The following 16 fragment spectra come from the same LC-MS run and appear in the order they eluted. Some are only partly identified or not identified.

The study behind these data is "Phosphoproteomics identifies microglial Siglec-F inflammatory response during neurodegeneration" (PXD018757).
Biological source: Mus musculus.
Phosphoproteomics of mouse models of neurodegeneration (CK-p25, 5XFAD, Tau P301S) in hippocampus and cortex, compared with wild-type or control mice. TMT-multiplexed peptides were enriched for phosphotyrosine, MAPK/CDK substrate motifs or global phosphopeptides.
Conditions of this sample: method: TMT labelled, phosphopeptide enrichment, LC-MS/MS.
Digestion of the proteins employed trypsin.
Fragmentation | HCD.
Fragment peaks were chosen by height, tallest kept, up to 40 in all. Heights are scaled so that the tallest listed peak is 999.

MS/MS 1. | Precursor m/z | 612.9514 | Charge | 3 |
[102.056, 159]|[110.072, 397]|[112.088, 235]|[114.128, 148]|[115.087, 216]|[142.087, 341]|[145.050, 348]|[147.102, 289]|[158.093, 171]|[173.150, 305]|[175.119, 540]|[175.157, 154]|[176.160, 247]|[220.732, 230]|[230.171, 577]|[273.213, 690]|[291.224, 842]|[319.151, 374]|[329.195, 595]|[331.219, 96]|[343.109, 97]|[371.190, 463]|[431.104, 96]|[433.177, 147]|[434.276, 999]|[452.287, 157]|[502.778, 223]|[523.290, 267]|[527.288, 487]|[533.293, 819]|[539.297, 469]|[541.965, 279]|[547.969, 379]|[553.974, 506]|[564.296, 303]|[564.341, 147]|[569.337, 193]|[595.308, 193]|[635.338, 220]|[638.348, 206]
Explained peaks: 175.119: y1, 329.195: y3, 331.219: b1, 158.093: y1-17, 638.348: b4-98, 110.072: imm(H), 112.088: imm(R-17), 230.171: tag ion
Best hit: (tmt)-THT(ph)SPPRAPSS(ph)PGR - long shot, 35%; or (tmt)-THTSPPRAPS(ph)S(ph)PGR - long shot, 25%; or (tmt)-THTS(ph)PPRAPSS(ph)PGR - long shot, 10%; or (tmt)-THT(ph)SPPRAPS(ph)SPGR - long shot, 5%; or something unlisted - long shot, 25%
Localization is not certain.

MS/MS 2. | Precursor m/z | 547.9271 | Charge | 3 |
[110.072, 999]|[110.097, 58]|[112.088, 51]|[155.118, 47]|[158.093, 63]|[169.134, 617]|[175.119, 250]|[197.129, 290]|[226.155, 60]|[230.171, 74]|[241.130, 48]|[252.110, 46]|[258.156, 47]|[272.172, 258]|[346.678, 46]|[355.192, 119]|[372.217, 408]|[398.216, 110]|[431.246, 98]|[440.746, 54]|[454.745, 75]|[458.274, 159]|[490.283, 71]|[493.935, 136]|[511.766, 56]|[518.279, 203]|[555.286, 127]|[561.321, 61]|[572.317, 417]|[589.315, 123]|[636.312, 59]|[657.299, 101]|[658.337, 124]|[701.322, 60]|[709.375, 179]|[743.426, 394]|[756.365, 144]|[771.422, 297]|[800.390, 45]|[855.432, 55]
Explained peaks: 175.119: y1, 636.312: y5, 431.246: b3, 518.279: b4, 589.315: b5, 158.093: y1-17, 258.156: y2-64, 458.274: y4-64, 572.317: y5-64, 709.375: y6-64, 658.337: b6-98, 771.422: b7-98, 454.745: b8-98^2, 511.766: b9-98^2, 555.286: b10-98^2, 490.283: a4, 561.321: a5, 110.072: imm(H), 112.088: imm(R-17), 230.171: tag ion
Best hit: (tmt)-GGSSAS(ph)LHNSLM(ox)R - near certain, 99%

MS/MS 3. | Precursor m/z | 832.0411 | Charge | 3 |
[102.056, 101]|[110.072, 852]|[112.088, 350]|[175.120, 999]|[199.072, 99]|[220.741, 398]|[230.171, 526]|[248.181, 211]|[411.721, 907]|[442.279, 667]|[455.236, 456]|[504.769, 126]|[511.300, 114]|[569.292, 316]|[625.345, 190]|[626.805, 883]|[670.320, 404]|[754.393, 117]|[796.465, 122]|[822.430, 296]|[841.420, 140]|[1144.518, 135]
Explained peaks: 175.120: y1, 442.279: y4, 822.430: b5, 411.721: b5^2, 455.236: b6^2, 504.769: b7^2, 569.292: b8^2, 626.805: b9^2, 670.320: b10^2, 511.300: y5-98, 625.345: y6-98, 754.393: y7-98, 841.420: y8-98, 1144.518: y11-98, 102.056: imm(E), 112.088: imm(R-17), 230.171: tag ion
Best hit: (tmt)-RASYDSVEDSSESENS(ph)PVAR - near certain, 99%

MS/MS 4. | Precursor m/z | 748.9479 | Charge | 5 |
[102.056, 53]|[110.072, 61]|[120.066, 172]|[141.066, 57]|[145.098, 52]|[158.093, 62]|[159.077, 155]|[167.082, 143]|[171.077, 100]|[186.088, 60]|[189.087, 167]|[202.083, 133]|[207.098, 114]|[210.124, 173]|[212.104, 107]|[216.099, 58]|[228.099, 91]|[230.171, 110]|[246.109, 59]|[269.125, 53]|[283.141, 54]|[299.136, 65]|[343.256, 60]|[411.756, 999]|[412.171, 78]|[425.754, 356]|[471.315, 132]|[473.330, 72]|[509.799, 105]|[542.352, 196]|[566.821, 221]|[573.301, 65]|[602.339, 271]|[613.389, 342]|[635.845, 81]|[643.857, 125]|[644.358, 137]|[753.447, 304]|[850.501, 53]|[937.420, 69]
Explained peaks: 120.066: y1, 207.098: y2, 343.256: b1, 471.315: b2, 542.352: b3, 613.389: b4, 102.056: y1-18, 189.087: y2-18, 753.447: b6-98, 850.501: b7-98, 228.099: int SAS-18, 246.109: int SAS, 283.141: int PAN, 230.171: tag ion
Best hit: (tmt)-IQAAAS(ph)PPANATAASDTNAGDRGQTNNAASASASNST - toss-up, 60%; or something unlisted - toss-up, 40%

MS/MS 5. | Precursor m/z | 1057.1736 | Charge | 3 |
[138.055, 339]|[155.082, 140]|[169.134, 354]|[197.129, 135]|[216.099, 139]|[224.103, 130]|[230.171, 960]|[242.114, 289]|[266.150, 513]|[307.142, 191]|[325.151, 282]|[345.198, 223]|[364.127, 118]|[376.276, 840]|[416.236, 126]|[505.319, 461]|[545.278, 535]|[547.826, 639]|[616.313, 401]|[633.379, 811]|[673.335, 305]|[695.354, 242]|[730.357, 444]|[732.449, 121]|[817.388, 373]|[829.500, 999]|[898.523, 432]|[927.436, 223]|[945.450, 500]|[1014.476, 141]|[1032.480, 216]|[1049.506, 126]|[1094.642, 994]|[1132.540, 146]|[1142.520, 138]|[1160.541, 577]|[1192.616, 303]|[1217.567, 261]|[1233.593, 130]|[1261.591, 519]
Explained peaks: 376.276: y1, 505.319: y2, 633.379: y3, 732.449: y4, 829.500: y5, 1192.616: y8, 345.198: b1, 416.236: b2, 545.278: b3, 616.313: b4, 673.335: b5, 730.357: b6, 817.388: b7, 945.450: b8, 1032.480: b9, 1160.541: b10, 1261.591: b11, 898.523: y6-98, 1094.642: y8-98, 547.826: y8-98^2, 927.436: b8-18, 1014.476: b9-18, 1142.520: b10-18, 1132.540: a10, 1233.593: a11, 155.082: int PG, 169.134: int PV-28, 197.129: int PV, 216.099: int SQ, 224.103: int PGS-18, 242.114: int PGS, 364.127: int PVS(ph), 230.171: tag ion
Best hit: (tmt)-DAEAGGSQSQTPGSTASSEPVS(ph)PVQEK(tmt) - near certain, 99%

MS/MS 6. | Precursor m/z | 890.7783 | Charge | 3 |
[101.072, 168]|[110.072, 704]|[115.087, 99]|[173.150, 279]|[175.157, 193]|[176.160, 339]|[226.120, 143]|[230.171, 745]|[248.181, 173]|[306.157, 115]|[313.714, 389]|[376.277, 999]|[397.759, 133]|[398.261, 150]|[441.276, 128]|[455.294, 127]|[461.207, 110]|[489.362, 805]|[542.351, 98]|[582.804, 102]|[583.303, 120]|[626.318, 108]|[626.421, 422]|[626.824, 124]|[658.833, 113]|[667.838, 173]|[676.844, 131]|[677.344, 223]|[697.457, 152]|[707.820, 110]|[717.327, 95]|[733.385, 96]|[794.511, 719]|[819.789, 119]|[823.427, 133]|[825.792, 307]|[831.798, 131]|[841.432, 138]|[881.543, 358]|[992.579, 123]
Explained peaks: 376.277: y1, 489.362: y2, 626.421: y3, 313.714: y3^2, 697.457: y4, 794.511: y5, 397.759: y5^2, 881.543: y6, 441.276: y6^2, 992.579: y7-17, 455.294: b2-98, 461.207: b6-98^2, 306.157: int PAH, 101.072: imm(Q), 110.072: imm(H), 230.171: tag ion
Best hit: (tmt)-S(ph)RPSS(ph)DLNNSTLQSPAHLK(tmt) - long shot, 30%; or (tmt)-S(ph)RPS(ph)SDLNNSTLQSPAHLK(tmt) - long shot, 15%; or (tmt)-SRPS(ph)S(ph)DLNNSTLQSPAHLK(tmt) - long shot, 10%; or (tmt)-S(ph)RPSSDLNNS(ph)TLQSPAHLK(tmt) - long shot, 10%; or something unlisted - long shot, 35%
Localization is not certain.

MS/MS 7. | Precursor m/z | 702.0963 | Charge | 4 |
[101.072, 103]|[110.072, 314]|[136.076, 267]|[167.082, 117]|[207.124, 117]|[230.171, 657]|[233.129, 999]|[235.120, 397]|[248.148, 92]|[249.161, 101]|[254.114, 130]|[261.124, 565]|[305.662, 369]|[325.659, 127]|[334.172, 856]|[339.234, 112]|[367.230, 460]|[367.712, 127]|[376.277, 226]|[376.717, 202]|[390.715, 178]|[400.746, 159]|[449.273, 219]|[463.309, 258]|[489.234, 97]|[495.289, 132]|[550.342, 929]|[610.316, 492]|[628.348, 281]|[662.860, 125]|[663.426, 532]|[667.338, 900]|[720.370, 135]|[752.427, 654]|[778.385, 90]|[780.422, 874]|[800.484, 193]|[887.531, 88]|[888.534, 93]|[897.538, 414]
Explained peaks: 376.277: y1, 463.309: y2, 550.342: y3, 663.426: y4, 800.484: y5, 400.746: y5^2, 897.538: y6, 449.273: y6^2, 628.348: y10^2, 367.230: b1, 495.289: b2, 248.148: b2^2, 610.316: b3, 305.662: b3^2, 667.338: b4, 334.172: b4^2, 780.422: b5, 390.715: b5^2, 662.860: y11-98^2, 720.370: y12-98^2, 325.659: b4-17^2, 339.234: a1, 752.427: a5, 207.124: int PH-28, 233.129: int PY-28, 235.120: int PH, 261.124: int PY, 489.234: int PYID, 101.072: imm(Q), 110.072: imm(H), 136.076: imm(Y), 230.171: tag ion
Best hit: (tmt)-HQDGLPYIDDS(ph)PSSSPHLSSK(tmt) - very likely, 95%

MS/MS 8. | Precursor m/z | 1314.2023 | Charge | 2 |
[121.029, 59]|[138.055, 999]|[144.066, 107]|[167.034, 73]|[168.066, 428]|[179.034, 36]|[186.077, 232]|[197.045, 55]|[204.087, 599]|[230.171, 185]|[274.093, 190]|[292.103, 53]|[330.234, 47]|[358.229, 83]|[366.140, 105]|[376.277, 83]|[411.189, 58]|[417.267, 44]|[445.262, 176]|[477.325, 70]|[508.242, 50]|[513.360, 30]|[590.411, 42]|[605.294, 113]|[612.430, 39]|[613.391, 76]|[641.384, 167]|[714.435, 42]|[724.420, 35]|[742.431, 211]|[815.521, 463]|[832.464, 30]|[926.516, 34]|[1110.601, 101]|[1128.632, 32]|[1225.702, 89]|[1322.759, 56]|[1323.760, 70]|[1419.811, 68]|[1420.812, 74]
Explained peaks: 376.277: y1, 477.325: y2, 590.411: y3, 815.521: y5, 1225.702: y9, 1322.759: y10, 1419.811: y11, 358.229: b2, 445.262: b3, 641.384: b5, 742.431: b6, 926.516: b8, 724.420: b6-18, 1110.601: b10-98, 330.234: a2, 417.267: a3, 613.391: a5, 714.435: a6, 411.189: int PPTD, 508.242: int PPPTD, 605.294: int PPPPTD, 230.171: tag ion, 1323.760: y10 isotope, 1420.812: y11 isotope
Best hit: (tmt)-GASPVTPSTT(ph)PPPPTDPQLTK(tmt) - likely, 70%; or (tmt)-GASPVTPST(ph)TPPPPTDPQLTK(tmt) - long shot, 25%
Localization is not certain.

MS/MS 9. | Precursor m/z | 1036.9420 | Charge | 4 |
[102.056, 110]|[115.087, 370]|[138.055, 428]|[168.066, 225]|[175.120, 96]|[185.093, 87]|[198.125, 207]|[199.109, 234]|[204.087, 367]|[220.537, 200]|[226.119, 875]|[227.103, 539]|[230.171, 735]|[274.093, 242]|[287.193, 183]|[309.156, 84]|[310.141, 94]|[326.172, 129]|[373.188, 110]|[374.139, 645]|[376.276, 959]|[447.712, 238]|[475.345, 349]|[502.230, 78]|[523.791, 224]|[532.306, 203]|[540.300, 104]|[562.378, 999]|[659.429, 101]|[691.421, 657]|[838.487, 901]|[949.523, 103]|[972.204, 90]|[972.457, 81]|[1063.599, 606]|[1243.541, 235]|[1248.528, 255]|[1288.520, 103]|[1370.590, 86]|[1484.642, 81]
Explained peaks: 376.276: y1, 475.345: y2, 562.378: y3, 691.421: y4, 838.487: y5, 1063.599: y7, 532.306: y7^2, 287.193: b1, 949.523: y6-17, 523.791: y7-17^2, 540.300: b4-98, 198.125: int PQ-28, 199.109: int TP, 226.119: int PQ, 227.103: int PE, 373.188: int PQF, 374.139: int PEM(ox), 502.230: int PQFE, 102.056: imm(E), 230.171: tag ion
Best hit: (tmt)-GPS(ph)SQEDESGGLEDS(ph)PDRGAC(cam)STPEM(ox)PQFESVK(tmt) - long shot, 15%; or (tmt)-GPSS(ph)QEDESGGLEDS(ph)PDRGAC(cam)STPEM(ox)PQFESVK(tmt) - long shot, 15%; or (tmt)-GPS(ph)SQEDESGGLEDSPDRGAC(cam)ST(ph)PEM(ox)PQFESVK(tmt) - long shot, 15%; or (tmt)-GPSS(ph)QEDESGGLEDSPDRGAC(cam)ST(ph)PEM(ox)PQFESVK(tmt) - long shot, 10%; or something unlisted - toss-up, 45%
Localization is not certain.

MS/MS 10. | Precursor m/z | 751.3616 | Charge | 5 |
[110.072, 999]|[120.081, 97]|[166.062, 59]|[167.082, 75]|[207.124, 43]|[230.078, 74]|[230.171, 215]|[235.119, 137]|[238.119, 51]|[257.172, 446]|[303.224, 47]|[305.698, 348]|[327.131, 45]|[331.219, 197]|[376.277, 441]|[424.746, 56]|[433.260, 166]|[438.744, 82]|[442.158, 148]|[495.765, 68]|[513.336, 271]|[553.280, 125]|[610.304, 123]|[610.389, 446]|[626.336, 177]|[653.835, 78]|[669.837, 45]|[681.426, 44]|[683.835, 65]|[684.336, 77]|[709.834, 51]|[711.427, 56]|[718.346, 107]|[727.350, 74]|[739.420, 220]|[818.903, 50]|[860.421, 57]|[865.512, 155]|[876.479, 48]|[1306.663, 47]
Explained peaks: 376.277: y1, 513.336: y2, 257.172: y2^2, 610.389: y3, 305.698: y3^2, 681.426: y4, 865.512: y6, 433.260: y6^2, 1306.663: y10, 653.835: y10^2, 331.219: b1, 424.746: y6-17^2, 626.336: b4-98, 739.420: b5-98, 876.479: b6-98, 438.744: b6-98^2, 495.765: b7-98^2, 553.280: b8-98^2, 610.304: b9-98^2, 683.835: b10-98^2, 727.350: b11-98^2, 303.224: a1, 207.124: int HP-28, 230.078: int ND, 235.119: int HP, 327.131: int PND, 442.158: int PNDD, 110.072: imm(H), 120.081: imm(F), 230.171: tag ion, 684.336: b10-98^2 isotope
Best hit: (tmt)-TPS(ph)ELHNDNFSLSTIAEGSHPNDDPSAPHK(tmt) - very likely, 95%

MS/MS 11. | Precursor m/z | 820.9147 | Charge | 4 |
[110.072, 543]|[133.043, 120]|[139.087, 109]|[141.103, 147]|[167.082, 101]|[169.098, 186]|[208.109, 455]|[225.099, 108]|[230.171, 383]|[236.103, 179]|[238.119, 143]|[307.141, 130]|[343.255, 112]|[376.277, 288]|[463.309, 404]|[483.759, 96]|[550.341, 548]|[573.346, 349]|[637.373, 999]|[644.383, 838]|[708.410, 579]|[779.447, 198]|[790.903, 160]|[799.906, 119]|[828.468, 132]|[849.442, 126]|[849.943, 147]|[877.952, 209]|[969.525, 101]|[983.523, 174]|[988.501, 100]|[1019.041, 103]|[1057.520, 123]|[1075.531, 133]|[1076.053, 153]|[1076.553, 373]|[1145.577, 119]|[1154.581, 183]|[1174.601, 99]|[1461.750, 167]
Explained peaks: 376.277: y1, 463.309: y2, 550.341: y3, 637.373: y4, 708.410: y5, 779.447: y6, 343.255: b1, 573.346: b3, 644.383: b4, 828.468: b6, 988.501: b7, 1075.531: b8, 1174.601: b9, 1461.750: b12, 799.906: b13^2, 849.442: b14^2, 877.952: b15^2, 1076.053: b19^2, 1057.520: b8-18, 790.903: b13-18^2, 141.103: int AP-28, 169.098: int AP, 225.099: int SH, 110.072: imm(H), 133.043: imm(C(cam)), 230.171: tag ion, 849.943: b14^2 isotope, 1076.553: b19^2 isotope
Best hit: (tmt)-LTEAPSC(cam)SVSISHVGPIADSS(ph)PAASSSK(tmt) - likely, 80%; or (tmt)-LTEAPSC(cam)SVSISHVGPIADS(ph)SPAASSSK(tmt) - long shot, 20%
Localization is not certain.

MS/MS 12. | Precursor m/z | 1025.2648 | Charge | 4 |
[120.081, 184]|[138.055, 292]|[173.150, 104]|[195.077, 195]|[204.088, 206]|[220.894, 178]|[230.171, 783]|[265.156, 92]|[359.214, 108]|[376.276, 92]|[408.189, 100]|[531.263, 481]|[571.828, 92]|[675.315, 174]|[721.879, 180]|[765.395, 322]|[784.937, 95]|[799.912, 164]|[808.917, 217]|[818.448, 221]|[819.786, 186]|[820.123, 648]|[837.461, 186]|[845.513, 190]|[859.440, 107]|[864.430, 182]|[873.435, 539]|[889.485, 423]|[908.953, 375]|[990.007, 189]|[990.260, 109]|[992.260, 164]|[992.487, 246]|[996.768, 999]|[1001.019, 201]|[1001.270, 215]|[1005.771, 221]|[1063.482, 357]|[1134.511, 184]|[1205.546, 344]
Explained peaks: 376.276: y1, 818.448: y5, 889.485: y6, 837.461: y12^2, 819.786: y17^3, 359.214: b1, 531.263: b3, 675.315: b5, 1063.482: b9, 1134.511: b10, 1205.546: b11, 230.171: tag ion
Best hit: (tmt)-EGDGSATTDAAPATS(ph)PK(tmt)AEEPSK(tmt)AGDAPSEEK(tmt) - likely, 75%; or (tmt)-EGDGSATTDAAPAT(ph)SPK(tmt)AEEPSK(tmt)AGDAPSEEK(tmt) - long shot, 10%
Localization is not certain.

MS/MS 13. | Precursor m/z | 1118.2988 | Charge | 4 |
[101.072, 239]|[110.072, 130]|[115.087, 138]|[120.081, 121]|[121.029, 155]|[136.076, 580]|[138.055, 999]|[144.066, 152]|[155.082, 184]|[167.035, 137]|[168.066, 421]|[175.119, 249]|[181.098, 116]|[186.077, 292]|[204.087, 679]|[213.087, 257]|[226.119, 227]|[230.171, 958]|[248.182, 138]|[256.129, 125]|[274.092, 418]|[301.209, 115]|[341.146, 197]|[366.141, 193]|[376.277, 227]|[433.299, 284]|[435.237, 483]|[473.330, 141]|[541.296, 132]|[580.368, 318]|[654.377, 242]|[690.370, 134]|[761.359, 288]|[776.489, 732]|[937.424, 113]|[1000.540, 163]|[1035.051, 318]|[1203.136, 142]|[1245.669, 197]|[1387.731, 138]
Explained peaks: 376.277: y1, 433.299: y2, 580.368: y3, 776.489: y5, 1245.669: y9, 1000.540: b14^2, 1035.051: b15-98^2, 256.129: int PGT, 101.072: imm(Q), 120.081: imm(F), 230.171: tag ion
Best hit: (tmt)-EGSPLK(tmt)EESLAREDS(ph)PLGS(ph)PGSQPGTPDEQPVFGK(tmt) - long shot, 20%; or (tmt)-EGSPLK(tmt)EESLAREDS(ph)PLGSPGSQPGT(ph)PDEQPVFGK(tmt) - long shot, 10%; or (tmt)-EGS(ph)PLK(tmt)EESLAREDSPLGS(ph)PGSQPGTPDEQPVFGK(tmt) - long shot, 5%; or something unlisted - likely, 65%
Localization is not certain.

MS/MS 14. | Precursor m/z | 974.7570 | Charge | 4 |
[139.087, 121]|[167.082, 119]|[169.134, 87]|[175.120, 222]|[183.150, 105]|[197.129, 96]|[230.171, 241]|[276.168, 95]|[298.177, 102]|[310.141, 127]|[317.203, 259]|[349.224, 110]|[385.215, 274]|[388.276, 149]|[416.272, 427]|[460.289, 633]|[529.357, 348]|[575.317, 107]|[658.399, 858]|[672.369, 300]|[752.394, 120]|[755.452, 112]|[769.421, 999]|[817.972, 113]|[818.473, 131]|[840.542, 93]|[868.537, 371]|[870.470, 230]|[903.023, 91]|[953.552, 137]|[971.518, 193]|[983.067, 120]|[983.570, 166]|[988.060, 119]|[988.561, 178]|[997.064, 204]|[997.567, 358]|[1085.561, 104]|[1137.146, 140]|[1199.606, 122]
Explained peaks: 175.120: y1, 276.168: y2, 460.289: y4, 575.317: y5, 672.369: y6, 769.421: y7, 385.215: y7^2, 870.470: y8, 971.518: y9, 1085.561: y10, 1199.606: y11, 317.203: b1, 416.272: b2, 529.357: b3, 658.399: b4, 755.452: b5, 868.537: b6, 817.972: b13^2, 903.023: b15^2, 953.552: b16^2, 997.064: b17^2, 752.394: y7-17, 988.060: b17-18^2, 988.561: b17-17^2, 388.276: a2, 840.542: a6, 169.134: int PV-28, 197.129: int PV, 298.177: int PVT, 310.141: int PPD, 230.171: tag ion, 818.473: b13^2 isotope, 997.567: b17^2 isotope
Best hit: (tmt)-SVIEPLPVTPTRDVATSPIS(ph)PTENNTTPPDALTR - toss-up, 60%; or (tmt)-SVIEPLPVTPTRDVATS(ph)PISPTENNTTPPDALTR - long shot, 25%; or (tmt)-SVIEPLPVTPTRDVATSPISPT(ph)ENNTTPPDALTR - long shot, 10%
Localization is not certain.

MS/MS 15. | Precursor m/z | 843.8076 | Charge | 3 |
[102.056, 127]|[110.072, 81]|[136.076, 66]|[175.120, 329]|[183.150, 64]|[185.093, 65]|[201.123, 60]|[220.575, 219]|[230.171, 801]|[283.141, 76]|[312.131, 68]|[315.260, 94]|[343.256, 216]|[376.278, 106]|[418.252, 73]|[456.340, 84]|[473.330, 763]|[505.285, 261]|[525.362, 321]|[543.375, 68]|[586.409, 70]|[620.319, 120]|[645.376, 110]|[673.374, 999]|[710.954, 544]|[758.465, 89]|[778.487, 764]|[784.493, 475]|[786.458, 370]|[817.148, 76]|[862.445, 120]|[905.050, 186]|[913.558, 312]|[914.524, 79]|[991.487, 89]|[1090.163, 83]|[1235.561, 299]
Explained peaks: 376.278: y1, 473.330: y2, 586.409: y3, 913.558: y6, 343.256: b1, 456.340: b2, 905.050: y13-98^2, 525.362: b3-98, 315.260: a1, 102.056: imm(E), 230.171: tag ion
Best hit: (tmt)-LLS(ph)PGTSK(tmt)IT(ph)PTELPK(tmt) - toss-up, 50%; or (tmt)-LLS(ph)PGTS(ph)K(tmt)ITPTELPK(tmt) - long shot, 15%; or (tmt)-LLS(ph)PGT(ph)SK(tmt)ITPTELPK(tmt) - long shot, 10%; or something unlisted - long shot, 25%
Localization is not certain.

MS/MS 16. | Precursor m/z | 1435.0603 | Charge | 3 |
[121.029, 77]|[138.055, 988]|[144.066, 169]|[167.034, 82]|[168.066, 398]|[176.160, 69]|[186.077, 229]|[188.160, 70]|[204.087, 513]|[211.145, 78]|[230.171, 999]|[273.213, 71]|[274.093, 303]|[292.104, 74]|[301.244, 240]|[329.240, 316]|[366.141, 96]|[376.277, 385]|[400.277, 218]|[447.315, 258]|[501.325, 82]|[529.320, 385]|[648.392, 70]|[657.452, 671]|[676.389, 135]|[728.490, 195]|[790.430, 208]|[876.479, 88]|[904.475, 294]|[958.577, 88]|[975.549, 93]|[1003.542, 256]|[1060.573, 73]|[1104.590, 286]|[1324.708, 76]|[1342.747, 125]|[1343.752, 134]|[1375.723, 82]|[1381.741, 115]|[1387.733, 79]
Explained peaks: 376.277: y1, 447.315: y2, 657.452: y4, 728.490: y5, 958.577: y7, 1342.747: y11, 329.240: b1, 400.277: b2, 529.320: b3, 676.389: b4, 790.430: b5, 904.475: b6, 1003.542: b7, 1104.590: b8, 301.244: a1, 501.325: a3, 648.392: a4, 876.479: a6, 975.549: a7, 211.145: int PL, 230.171: tag ion, 1343.752: y11 isotope
Best hit: (tmt)-VAEFNNVTPLSEEEVTSVK(tmt)DM(ox)S(ph)PSAETEAPLAK(tmt) - toss-up, 55%; or (tmt)-VAEFNNVTPLS(ph)EEEVTSVK(tmt)DM(ox)SPSAETEAPLAK(tmt) - long shot, 10%; or (tmt)-VAEFNNVTPLSEEEVTS(ph)VK(tmt)DM(ox)SPSAETEAPLAK(tmt) - long shot, 10%; or (tmt)-VAEFNNVTPLSEEEVT(ph)SVK(tmt)DM(ox)SPSAETEAPLAK(tmt) - long shot, 5%
Localization is not certain.